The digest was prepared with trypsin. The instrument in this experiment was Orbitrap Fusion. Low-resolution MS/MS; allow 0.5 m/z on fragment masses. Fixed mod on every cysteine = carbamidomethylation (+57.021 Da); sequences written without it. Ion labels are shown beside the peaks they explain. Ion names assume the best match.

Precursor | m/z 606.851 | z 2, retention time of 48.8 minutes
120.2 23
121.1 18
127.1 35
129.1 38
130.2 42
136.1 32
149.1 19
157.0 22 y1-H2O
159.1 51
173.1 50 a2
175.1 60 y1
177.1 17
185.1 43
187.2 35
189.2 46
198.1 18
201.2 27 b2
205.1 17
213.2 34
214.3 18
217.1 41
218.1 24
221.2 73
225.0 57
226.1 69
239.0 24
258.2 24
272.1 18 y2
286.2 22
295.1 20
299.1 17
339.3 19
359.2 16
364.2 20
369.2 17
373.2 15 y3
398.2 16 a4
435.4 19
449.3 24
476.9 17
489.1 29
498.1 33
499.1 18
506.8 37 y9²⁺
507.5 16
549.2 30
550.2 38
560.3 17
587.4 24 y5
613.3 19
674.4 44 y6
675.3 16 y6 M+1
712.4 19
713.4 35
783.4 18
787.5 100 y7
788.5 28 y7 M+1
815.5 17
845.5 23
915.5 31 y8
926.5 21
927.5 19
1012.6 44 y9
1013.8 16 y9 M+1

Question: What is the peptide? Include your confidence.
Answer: TVPQLSTITPR
Estimated probability: 0.99
Lower-ranked matches: none